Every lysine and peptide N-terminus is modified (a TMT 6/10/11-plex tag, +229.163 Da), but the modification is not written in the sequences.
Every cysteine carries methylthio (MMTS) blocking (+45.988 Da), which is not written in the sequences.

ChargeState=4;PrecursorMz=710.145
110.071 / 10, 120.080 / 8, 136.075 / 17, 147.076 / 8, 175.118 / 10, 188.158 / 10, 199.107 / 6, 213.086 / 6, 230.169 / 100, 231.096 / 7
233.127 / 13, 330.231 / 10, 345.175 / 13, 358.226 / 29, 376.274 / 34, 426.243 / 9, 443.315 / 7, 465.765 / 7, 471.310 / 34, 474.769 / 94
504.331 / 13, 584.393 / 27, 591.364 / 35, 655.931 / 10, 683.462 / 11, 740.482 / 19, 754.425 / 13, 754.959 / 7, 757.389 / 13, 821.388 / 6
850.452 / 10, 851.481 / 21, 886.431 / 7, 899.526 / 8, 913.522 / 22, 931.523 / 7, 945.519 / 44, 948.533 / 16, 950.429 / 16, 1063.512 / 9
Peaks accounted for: 376.27: y1 | 504.33: y2 | 591.36: y3 | 754.43: y4 | 851.48: y5 | 426.24: y5^2 | 948.53: y6 | 474.77: y6^2 | 358.23: b1 | 471.31: b2 | 584.39: b3 | 683.46: b4 | 740.48: b5 | 655.93: b8^2 | 945.52: b13^2 | 465.77: y6-H2O^2 | 330.23: a1 | 443.32: a2 | 213.09: int(TE-H2O) | 231.10: int(TE) | 136.08: Imm-Y | 230.17: tag ion
Ranked matches:
1) QLIVGVNKM[Oxidation]DSTEPPYSQK (99%)
PTMs: oxidation on M9 | Monoisotopic mass: 2836.5613 Da | Matched intensity: 75% | Backbone bonds with an ion: 12 of 18

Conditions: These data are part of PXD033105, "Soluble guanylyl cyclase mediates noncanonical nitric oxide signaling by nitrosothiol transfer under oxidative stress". The study covers Mus musculus and Rattus norvegicus. The digestion used trypsin. What were the spectra measured on? Q Exactive HF.